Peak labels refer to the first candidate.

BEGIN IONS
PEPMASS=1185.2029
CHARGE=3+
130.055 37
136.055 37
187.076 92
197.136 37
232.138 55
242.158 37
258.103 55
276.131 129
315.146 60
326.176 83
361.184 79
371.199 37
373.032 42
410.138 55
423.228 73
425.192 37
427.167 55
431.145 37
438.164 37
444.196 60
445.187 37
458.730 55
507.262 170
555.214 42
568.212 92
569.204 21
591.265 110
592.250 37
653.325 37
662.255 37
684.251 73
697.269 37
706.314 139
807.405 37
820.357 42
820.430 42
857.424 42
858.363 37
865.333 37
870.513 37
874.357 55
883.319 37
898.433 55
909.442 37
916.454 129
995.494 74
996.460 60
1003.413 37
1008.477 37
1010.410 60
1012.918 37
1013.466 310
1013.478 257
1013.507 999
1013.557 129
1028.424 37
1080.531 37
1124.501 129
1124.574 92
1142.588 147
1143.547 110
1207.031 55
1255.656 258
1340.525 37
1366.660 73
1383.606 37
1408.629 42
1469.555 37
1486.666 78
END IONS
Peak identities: {"y2": 232.138, "y3": 361.184, "b3-NH3": 410.138, "b3": 427.167, "y8^2": 458.730, "b4": 555.214, "int(HEWD)": 568.212, "y5": 591.265, "b5": 684.251, "y6": 706.314, "y8-H2O": 898.433, "y8": 916.454, "y9-H2O": 995.494, "y9-NH3": 996.460, "b16-H2O^2": 1003.413, "y9": 1013.478, "y10-H2O": 1124.501, "y20^2": 1207.031, "y12-NH3": 1366.660}
Interpretation: [Gln->pyro-Glu]-QEWQEENTLHEWDEGEFQLEPPLDTEEGR - 0.90
Mass error: +18.0 ppm; Cleavages seen: 10 of 28; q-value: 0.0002; Taxon: Escherichia coli; Order taken from the database: Q1-W3, E6-L9, H10-E20, P22-L23, T25-E26, G28-R29

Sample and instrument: The analysed material came from Escherichia coli. Sample conditions: extract: phosphopeptide enrichment. Proteins were proteolysed with trypsin. Spectrometer: TripleTOF 5600.